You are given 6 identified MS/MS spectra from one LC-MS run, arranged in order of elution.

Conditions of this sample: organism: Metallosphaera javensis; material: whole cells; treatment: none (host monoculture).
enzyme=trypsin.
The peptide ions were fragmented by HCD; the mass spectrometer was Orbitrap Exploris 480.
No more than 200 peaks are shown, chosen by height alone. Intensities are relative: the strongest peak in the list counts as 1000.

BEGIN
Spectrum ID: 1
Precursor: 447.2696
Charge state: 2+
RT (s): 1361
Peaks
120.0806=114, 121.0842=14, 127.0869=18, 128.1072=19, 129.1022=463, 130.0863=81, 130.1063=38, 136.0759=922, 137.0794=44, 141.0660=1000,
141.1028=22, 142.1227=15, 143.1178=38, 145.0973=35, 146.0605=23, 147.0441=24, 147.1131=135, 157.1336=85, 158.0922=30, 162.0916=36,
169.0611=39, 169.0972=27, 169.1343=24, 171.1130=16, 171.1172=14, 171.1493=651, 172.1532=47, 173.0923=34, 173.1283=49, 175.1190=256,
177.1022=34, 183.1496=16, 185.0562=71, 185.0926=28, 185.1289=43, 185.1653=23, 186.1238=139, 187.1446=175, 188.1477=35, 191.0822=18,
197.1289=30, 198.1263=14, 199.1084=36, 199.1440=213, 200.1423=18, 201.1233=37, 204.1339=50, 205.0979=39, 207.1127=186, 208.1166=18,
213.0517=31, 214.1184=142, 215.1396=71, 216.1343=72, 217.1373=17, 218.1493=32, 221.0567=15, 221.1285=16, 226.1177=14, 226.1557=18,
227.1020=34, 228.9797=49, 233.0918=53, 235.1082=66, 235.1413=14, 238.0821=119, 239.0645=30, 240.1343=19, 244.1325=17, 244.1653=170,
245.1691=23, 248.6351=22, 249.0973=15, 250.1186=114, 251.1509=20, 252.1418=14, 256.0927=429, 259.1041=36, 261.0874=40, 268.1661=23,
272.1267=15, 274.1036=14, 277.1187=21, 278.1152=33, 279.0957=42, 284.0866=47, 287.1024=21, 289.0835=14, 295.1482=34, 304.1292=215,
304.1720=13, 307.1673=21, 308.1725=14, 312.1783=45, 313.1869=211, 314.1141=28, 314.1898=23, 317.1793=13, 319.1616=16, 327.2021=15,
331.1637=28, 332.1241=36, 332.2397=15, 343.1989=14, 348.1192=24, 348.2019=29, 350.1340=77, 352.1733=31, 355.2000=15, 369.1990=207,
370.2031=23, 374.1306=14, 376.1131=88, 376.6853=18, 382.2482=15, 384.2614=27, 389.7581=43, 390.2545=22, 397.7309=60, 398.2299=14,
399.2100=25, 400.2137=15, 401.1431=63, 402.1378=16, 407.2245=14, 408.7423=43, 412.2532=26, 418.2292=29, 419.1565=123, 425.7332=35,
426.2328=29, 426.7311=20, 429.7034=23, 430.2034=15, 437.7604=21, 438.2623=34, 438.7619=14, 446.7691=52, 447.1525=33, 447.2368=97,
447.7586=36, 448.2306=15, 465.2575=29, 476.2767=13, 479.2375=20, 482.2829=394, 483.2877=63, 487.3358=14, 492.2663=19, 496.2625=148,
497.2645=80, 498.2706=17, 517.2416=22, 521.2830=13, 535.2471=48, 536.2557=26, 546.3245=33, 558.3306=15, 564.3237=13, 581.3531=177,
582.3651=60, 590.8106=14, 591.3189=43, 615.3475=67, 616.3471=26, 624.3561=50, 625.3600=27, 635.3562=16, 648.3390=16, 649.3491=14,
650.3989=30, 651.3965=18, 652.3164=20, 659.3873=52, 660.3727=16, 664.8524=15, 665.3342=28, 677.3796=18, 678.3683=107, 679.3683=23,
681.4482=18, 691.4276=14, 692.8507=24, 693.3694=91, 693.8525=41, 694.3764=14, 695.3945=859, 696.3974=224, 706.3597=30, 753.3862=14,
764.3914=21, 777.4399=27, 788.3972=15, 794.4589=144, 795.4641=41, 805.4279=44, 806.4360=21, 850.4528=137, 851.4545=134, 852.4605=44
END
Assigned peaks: 175.1190 is y1, 312.1783 is y2, 369.1990 is y3, 482.2829 is y4, 581.3531 is y5, 695.3945 is y6, 348.2019 is y6^2, 794.4589 is y7, 397.7309 is y7^2, 199.1440 is b2, 313.1869 is b3, 412.2532 is b4, 582.3651 is b6, 158.0922 is y1-NH3, 295.1482 is y2-NH3, 352.1733 is y3-NH3, 465.2575 is y4-NH3, 564.3237 is y5-NH3, 678.3683 is y6-NH3, 777.4399 is y7-NH3, 171.1493 is a2, 384.2614 is a4, 438.2623 is parent-H2O^2, 308.1725 is internal-LGH, 327.2021 is internal-NVL, 172.1532 is a2 M+1, 314.1898 is b3 M+1, 370.2031 is y3 M+1, 398.2299 is y7^2 M+1, 438.7619 is parent-H2O^2 M+1, 483.2877 is y4 M+1, 679.3683 is y6-NH3 M+1, 696.3974 is y6 M+1, 795.4641 is y7 M+1
Likeliest peptide: VVNVLGHR, firm
Bonds covered: 7 of 7
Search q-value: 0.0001

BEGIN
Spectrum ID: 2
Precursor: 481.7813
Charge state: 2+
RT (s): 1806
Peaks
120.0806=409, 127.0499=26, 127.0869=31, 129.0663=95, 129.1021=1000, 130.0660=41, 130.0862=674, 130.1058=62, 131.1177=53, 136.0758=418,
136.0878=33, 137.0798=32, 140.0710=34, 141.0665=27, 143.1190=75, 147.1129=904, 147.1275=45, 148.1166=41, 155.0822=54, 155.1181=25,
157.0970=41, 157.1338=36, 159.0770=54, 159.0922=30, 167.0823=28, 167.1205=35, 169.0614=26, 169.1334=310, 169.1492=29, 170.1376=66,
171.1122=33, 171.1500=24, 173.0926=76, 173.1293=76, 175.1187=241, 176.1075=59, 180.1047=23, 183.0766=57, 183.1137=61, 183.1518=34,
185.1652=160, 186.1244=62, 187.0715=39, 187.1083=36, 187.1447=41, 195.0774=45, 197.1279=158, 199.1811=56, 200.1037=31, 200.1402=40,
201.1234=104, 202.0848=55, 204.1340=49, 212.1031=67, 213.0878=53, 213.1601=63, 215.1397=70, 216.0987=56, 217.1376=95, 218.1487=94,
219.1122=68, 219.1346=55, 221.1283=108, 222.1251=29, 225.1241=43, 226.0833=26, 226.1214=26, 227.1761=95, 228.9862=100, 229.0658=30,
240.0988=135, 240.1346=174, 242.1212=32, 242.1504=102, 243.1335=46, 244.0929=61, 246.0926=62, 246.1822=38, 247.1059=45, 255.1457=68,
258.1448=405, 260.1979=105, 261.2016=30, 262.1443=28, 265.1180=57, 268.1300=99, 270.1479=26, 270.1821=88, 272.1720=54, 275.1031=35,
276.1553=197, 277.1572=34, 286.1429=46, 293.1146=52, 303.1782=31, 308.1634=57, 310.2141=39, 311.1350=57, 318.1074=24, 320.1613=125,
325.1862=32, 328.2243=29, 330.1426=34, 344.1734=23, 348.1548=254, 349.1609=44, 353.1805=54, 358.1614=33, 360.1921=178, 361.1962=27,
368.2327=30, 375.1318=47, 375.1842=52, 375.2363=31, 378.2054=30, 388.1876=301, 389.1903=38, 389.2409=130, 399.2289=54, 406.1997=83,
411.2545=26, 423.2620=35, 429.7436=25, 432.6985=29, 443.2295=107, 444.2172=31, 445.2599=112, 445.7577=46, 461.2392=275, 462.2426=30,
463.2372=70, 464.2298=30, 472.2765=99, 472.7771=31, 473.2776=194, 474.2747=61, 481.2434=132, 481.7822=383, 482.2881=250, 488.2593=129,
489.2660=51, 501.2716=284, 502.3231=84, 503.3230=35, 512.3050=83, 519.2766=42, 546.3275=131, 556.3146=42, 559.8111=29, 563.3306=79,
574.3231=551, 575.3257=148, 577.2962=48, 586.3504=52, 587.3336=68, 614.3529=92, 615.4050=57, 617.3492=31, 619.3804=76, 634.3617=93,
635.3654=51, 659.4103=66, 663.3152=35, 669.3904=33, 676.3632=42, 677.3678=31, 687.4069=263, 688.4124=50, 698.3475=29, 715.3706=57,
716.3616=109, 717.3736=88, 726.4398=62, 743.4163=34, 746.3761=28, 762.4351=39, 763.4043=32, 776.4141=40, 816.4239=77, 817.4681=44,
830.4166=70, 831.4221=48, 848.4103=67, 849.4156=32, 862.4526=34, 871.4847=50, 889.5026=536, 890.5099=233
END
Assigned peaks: 147.1129 is y1, 276.1553 is y2, 389.2409 is y3, 502.3231 is y4, 615.4050 is y5, 762.4351 is y6, 201.1234 is b2, 348.1548 is b3, 461.2392 is b4, 574.3231 is b5, 687.4069 is b6, 129.1021 is y1-H2O, 130.0862 is y1-NH3, 258.1448 is y2-H2O, 183.1137 is b2-H2O, 330.1426 is b3-H2O, 443.2295 is b4-H2O, 556.3146 is b5-H2O, 669.3904 is b6-H2O, 173.1293 is a2, 320.1613 is a3, 546.3275 is a5, 659.4103 is a6, 473.2776 is parent-NH3^2, 481.7822 is parent^2, 360.1921 is internal-VM[Oxidation]L, 130.1058 is y1-H2O M+1, 148.1166 is y1 M+1, 277.1572 is y2 M+1, 349.1609 is b3 M+1, 361.1962 is internal-VM[Oxidation]L M+1, 462.2426 is b4 M+1, 482.2881 is parent^2 M+1, 503.3230 is y4 M+1, 575.3257 is b5 M+1, 688.4124 is b6 M+1
Likeliest peptide: TVM[Oxidation]LILEK, firm
Bonds covered: 6 of 7
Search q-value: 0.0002

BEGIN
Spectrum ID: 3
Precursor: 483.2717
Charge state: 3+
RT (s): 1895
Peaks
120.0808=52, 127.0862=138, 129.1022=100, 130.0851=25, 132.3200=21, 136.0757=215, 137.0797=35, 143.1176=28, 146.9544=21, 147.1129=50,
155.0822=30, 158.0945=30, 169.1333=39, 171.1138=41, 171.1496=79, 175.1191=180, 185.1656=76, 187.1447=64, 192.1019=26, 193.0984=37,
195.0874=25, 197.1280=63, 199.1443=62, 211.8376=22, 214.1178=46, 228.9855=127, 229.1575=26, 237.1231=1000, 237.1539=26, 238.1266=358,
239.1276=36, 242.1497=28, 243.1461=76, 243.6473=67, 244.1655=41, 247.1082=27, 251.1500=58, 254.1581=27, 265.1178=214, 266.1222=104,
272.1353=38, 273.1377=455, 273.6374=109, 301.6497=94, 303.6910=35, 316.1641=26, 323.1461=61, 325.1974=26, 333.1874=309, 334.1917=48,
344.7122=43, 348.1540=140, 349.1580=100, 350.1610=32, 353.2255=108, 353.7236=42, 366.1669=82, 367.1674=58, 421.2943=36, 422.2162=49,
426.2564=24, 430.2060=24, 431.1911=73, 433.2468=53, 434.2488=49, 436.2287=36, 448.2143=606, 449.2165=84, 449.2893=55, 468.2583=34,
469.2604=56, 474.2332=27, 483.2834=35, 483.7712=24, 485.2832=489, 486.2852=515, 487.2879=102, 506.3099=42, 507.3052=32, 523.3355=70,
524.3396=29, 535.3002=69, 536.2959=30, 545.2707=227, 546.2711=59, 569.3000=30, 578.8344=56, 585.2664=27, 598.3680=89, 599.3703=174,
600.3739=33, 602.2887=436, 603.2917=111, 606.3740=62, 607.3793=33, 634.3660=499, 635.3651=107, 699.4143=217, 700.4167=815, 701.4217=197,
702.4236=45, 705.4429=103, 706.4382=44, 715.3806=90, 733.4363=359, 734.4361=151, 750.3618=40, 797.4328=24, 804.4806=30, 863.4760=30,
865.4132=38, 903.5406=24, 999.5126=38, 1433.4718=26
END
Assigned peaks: 175.1191 is y1, 333.1874 is y3, 448.2143 is y4, 545.2707 is y5, 273.1377 is y5^2, 602.2887 is y6, 301.6497 is y6^2, 715.3806 is y7, 999.5126 is y10, 449.2893 is b4, 506.3099 is b5, 634.3660 is b6, 733.4363 is b7, 903.5406 is b9, 158.0945 is y1-NH3, 316.1641 is y3-NH3, 430.2060 is y4-H2O, 431.1911 is y4-NH3, 585.2664 is y6-NH3, 185.1656 is a2, 421.2943 is a4, 606.3740 is a6, 705.4429 is a7, 323.1461 is internal-HGQ, 422.2162 is internal-VHGQ, 273.6374 is y5^2 M+1, 334.1917 is y3 M+1, 449.2165 is y4 M+1, 546.2711 is y5 M+1, 603.2917 is y6 M+1, 607.3793 is a6 M+1, 635.3651 is b6 M+1, 734.4361 is b7 M+1
Likeliest peptide: VIVHGQVLGPDGTR, firm
Bonds covered: 9 of 13
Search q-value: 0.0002

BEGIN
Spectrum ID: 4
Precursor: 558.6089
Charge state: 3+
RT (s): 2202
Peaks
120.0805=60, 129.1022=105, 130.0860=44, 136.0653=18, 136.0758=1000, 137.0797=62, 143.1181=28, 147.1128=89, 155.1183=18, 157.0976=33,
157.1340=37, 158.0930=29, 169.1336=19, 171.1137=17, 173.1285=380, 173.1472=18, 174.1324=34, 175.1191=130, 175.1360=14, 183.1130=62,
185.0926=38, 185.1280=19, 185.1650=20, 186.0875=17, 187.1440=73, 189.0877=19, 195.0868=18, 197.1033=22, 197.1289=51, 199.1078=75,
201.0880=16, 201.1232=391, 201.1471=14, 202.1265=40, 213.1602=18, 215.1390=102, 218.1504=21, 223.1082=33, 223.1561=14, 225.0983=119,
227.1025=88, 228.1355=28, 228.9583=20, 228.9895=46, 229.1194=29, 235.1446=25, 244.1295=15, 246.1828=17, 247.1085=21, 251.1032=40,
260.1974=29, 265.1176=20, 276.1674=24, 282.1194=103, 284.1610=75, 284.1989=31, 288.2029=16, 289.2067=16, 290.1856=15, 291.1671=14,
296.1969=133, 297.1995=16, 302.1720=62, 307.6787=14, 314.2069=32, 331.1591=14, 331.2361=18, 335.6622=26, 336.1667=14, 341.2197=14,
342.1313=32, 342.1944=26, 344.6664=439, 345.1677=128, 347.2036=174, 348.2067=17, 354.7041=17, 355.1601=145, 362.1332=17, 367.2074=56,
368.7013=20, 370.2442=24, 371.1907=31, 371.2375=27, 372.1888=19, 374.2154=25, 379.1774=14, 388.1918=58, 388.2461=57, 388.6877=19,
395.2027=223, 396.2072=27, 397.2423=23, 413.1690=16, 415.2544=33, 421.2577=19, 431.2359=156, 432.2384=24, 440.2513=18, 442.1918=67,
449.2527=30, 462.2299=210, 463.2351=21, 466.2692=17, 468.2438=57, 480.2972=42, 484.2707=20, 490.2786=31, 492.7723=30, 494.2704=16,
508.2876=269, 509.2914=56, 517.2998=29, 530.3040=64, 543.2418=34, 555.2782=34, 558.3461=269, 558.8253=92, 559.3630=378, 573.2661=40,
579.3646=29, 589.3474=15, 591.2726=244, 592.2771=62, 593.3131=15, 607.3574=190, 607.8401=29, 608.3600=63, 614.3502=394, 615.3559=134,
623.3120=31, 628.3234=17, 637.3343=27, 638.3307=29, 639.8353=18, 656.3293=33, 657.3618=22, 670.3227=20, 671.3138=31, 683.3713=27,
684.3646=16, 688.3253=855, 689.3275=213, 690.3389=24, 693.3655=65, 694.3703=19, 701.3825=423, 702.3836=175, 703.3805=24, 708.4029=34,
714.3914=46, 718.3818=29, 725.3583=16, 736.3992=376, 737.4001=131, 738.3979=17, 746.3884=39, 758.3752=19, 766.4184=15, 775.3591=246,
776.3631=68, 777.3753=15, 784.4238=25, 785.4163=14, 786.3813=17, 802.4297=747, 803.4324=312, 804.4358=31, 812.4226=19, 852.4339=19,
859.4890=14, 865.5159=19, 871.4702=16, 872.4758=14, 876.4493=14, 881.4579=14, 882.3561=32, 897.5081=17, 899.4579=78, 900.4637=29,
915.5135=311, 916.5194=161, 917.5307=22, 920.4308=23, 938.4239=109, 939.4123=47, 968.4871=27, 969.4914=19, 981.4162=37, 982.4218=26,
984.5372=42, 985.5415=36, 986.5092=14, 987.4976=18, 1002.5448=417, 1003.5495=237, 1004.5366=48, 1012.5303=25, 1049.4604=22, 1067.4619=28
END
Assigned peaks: 175.1191 is y1, 276.1674 is y2, 347.2036 is y3, 462.2299 is y4, 591.2726 is y5, 688.3253 is y6, 344.6664 is y6^2, 775.3591 is y7, 938.4239 is y8, 1067.4619 is y9, 725.3583 is y13^2, 225.0983 is b2, 282.1194 is b3, 395.2027 is b4, 508.2876 is b5, 607.3574 is b6, 736.3992 is b7, 368.7013 is b7^2, 899.4579 is b8, 158.0930 is y1-NH3, 223.1082 is y4-NH3^2, 573.2661 is y5-H2O, 335.6622 is y6-H2O^2, 379.1774 is y7-H2O^2, 1049.4604 is y9-H2O, 490.2786 is b5-H2O, 589.3474 is b6-H2O, 718.3818 is b7-H2O, 881.4579 is b8-H2O, 968.4871 is b9-H2O, 197.1033 is a2, 367.2074 is a4, 579.3646 is a6, 708.4029 is a7, 871.4702 is a8, 143.1181 is internal-GL-CO, 157.0976 is internal-SP-CO, 171.1137 is internal-GL, 185.0926 is internal-SP, 185.1650 is internal-IV-CO, 195.0868 is internal-HG, 199.1078 is internal-PE-CO, 213.1602 is internal-IV, 227.1025 is internal-PE, 229.1194 is internal-VE, 251.1032 is internal-YS, 284.1989 is internal-GLI, 342.1313 is internal-PED, 413.1690 is internal-PEDA, 421.2577 is internal-HGLI, 136.0758 is immonium Y, 137.0797 is immonium Y M+1, 336.1667 is y6-H2O^2 M+1, 345.1677 is y6^2 M+1, 348.2067 is y3 M+1, 396.2072 is b4 M+1, 463.2351 is y4 M+1, 509.2914 is b5 M+1, 592.2771 is y5 M+1, 608.3600 is b6 M+1, 689.3275 is y6 M+1, 737.4001 is b7 M+1, 738.3979 is b7 M+2, 776.3631 is y7 M+1, 872.4758 is a8 M+1, 900.4637 is b8 M+1, 969.4914 is b9-H2O M+1
Likeliest peptide: SHGLIVEYSPEDATR, firm
Bonds covered: 13 of 14
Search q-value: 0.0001
Probably mixed in: ISITSPEQIK/2 at m/z 558.32, with 147.1128 is y1, 201.1232 is b2, 260.1974 is y2, 314.2069 is b3, 415.2544 is b4, 517.2998 is y4, 614.3502 is y5, 701.3825 is y6, 802.4297 is y7, 915.5135 is y8, 1002.5448 is y9

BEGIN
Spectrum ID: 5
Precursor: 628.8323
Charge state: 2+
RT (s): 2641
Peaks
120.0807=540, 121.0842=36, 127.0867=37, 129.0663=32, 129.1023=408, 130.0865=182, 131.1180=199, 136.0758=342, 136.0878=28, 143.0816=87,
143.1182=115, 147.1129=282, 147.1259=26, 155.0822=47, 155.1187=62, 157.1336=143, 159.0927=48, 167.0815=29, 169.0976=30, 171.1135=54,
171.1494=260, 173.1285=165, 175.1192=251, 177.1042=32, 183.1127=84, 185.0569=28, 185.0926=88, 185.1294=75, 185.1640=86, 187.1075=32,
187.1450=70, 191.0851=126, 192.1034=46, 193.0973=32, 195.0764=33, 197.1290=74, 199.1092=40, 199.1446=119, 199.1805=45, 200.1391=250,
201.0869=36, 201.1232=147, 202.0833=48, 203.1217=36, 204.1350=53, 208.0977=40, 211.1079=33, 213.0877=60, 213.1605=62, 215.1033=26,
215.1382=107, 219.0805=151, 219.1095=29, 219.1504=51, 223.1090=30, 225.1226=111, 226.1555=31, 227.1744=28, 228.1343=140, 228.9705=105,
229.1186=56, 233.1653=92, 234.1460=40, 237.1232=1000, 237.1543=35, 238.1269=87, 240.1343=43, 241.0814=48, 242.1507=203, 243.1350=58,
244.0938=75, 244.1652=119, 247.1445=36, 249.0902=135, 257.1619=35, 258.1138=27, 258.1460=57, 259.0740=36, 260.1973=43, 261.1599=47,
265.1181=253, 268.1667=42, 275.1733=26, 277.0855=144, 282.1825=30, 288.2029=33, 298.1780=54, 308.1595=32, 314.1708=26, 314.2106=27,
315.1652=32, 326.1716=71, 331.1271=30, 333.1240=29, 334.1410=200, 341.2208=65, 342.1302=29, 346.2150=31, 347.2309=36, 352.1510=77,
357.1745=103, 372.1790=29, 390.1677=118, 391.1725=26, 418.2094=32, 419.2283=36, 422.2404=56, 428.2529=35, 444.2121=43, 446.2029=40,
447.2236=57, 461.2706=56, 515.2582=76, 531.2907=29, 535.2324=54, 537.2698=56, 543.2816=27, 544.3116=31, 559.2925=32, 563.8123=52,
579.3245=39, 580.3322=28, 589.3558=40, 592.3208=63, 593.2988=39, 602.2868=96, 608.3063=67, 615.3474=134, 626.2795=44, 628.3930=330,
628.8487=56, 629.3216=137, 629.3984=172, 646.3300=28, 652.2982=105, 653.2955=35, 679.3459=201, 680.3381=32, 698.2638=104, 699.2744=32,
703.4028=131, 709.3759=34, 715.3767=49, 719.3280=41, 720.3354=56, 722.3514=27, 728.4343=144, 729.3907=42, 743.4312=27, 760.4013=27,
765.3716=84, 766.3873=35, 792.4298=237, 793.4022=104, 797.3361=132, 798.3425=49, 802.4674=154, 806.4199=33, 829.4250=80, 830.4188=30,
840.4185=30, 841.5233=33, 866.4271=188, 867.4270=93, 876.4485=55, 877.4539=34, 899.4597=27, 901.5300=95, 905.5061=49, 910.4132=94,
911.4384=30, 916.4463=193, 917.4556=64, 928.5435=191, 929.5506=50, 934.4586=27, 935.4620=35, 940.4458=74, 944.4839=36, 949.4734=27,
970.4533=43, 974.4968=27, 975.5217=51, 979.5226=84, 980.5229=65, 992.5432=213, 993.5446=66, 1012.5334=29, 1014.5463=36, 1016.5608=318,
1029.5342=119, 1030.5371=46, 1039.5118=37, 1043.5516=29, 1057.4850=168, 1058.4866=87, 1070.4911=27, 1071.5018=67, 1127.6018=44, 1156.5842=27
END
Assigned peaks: 175.1192 is y1, 418.2094 is y3, 515.2582 is y4, 602.2868 is y5, 715.3767 is y6, 829.4250 is y7, 916.4463 is y8, 1029.5342 is y9, 228.1343 is b2, 341.2208 is b3, 428.2529 is b4, 211.1079 is b2-NH3, 200.1391 is a2, 917.4556 is y8 M+1, 1030.5371 is y9 M+1
Likeliest peptide: NLLSNLSPQDR, good
Bonds covered: 8 of 10
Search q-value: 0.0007

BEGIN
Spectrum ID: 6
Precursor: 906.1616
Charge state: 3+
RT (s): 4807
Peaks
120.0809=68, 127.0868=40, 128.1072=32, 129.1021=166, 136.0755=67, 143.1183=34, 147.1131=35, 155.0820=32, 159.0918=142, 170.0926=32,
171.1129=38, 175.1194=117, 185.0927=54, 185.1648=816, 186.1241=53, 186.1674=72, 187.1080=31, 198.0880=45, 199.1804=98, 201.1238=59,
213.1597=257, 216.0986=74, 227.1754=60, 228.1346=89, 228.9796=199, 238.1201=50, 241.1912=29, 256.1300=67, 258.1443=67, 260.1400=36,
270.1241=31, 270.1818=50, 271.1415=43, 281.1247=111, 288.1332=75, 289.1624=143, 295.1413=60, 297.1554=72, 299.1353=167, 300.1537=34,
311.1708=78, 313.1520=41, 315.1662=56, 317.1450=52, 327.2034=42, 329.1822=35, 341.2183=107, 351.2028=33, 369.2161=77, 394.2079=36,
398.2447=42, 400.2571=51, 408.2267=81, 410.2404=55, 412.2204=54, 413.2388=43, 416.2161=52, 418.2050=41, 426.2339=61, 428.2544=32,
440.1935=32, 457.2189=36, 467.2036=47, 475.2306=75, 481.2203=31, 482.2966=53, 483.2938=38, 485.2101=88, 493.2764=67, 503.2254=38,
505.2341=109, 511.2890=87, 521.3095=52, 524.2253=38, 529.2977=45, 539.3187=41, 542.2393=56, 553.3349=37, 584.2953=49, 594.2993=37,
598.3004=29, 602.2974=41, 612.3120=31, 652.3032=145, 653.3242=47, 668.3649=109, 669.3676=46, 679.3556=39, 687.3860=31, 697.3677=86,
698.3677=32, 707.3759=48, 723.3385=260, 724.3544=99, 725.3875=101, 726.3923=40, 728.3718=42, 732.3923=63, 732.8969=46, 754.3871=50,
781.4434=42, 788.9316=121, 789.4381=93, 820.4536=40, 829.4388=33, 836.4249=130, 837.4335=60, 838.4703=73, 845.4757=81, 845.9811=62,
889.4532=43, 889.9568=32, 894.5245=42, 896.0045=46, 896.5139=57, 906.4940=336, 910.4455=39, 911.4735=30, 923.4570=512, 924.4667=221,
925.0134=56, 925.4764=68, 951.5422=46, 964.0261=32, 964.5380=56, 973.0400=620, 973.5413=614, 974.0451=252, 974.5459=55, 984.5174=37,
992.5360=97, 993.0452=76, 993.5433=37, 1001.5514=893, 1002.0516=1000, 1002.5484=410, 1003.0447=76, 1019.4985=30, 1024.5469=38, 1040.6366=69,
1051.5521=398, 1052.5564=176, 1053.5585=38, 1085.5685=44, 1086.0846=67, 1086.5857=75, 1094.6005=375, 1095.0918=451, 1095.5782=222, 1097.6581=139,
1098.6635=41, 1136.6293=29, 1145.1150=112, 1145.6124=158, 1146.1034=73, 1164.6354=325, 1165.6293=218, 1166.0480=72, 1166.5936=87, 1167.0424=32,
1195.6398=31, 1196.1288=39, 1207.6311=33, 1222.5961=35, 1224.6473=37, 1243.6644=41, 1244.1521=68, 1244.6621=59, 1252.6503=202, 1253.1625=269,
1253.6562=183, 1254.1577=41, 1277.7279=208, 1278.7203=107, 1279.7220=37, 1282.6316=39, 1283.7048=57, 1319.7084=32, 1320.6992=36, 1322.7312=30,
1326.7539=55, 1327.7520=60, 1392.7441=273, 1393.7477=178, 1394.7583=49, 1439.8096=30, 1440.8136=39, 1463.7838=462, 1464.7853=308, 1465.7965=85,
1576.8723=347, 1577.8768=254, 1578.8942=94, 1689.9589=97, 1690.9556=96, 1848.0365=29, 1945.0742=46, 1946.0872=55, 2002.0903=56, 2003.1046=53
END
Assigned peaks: 175.1194 is y1, 289.1624 is y2, 418.2050 is y3, 505.2341 is y4, 652.3032 is y5, 723.3385 is y6, 836.4249 is y7, 923.4570 is y8, 1051.5521 is y9, 1164.6354 is y10, 1277.7279 is y11, 1392.7441 is y12, 1463.7838 is y13, 732.3923 is y13^2, 1576.8723 is y14, 788.9316 is y14^2, 1689.9589 is y15, 845.4757 is y15^2, 896.0045 is y16^2, 1848.0365 is y17, 1945.0742 is y18, 973.0400 is y18^2, 2002.0903 is y19, 1001.5514 is y19^2, 1094.6005 is y20^2, 1145.1150 is y21^2, 1195.6398 is y22^2, 1252.6503 is y24^2, 213.1597 is b2, 270.1818 is b3, 327.2034 is b4, 428.2544 is b5, 529.2977 is b6, 964.0261 is y18-H2O^2, 964.5380 is y18-NH3^2, 992.5360 is y19-H2O^2, 1086.0846 is y20-NH3^2, 1243.6644 is y24-H2O^2, 410.2404 is b5-H2O, 511.2890 is b6-H2O, 697.3677 is b7-H2O, 754.3871 is b8-H2O, 185.1648 is a2, 400.2571 is a5, 127.0868 is internal-GP-CO, 143.1183 is internal-IG-CO, 155.0820 is internal-GP, 171.1129 is internal-IG, 198.0880 is internal-GGT-H2O, 199.1804 is internal-II-CO, 201.1238 is internal-SI, 216.0986 is internal-GGT, 227.1754 is internal-II, 228.1346 is internal-IGG, 238.1201 is internal-PGT-H2O, 256.1300 is internal-PGT, 260.1400 is internal-TW-CO, 270.1241 is internal-TW-H2O, 288.1332 is internal-TW, 300.1537 is internal-IAD, 313.1520 is internal-GPGT, 317.1450 is internal-GGTT, 329.1822 is internal-IGGT, 369.2161 is internal-PGTI, 413.2388 is internal-IIAD, 482.2966 is internal-PGTII, 553.3349 is internal-PGTIIA, 120.0809 is immonium F, 159.0918 is immonium W, 186.1674 is a2 M+1, 698.3677 is b7-H2O M+1, 732.8969 is y13^2 M+1, 789.4381 is y14^2 M+1, 837.4335 is y7 M+1, 845.9811 is y15^2 M+1, 896.5139 is y16^2 M+1, 924.4667 is y8 M+1, 925.4764 is y8 M+2, 973.5413 is y18^2 M+1, 974.0451 is y18^2 M+2, 974.5459 is y18^2 M+3, 993.0452 is y19-H2O^2 M+1, 993.5433 is y19-H2O^2 M+2, 1002.0516 is y19^2 M+1, 1002.5484 is y19^2 M+2, 1003.0447 is y19^2 M+3, 1052.5564 is y9 M+1, 1053.5585 is y9 M+2, 1086.5857 is y20-NH3^2 M+1, 1145.6124 is y21^2 M+1, 1165.6293 is y10 M+1, 1253.1625 is y24^2 M+1, 1253.6562 is y24^2 M+2, 1254.1577 is y24^2 M+3, 1278.7203 is y11 M+1, 1279.7220 is y11 M+2, 1393.7477 is y12 M+1, 1394.7583 is y12 M+2, 1464.7853 is y13 M+1, 1465.7965 is y13 M+2, 1577.8768 is y14 M+1, 1690.9556 is y15 M+1, 1946.0872 is y18 M+1, 2003.1046 is y19 M+1
Likeliest peptide: VIGGTTWGPGTIIADIIKSIAFSENR, firm
Bonds covered: 24 of 25
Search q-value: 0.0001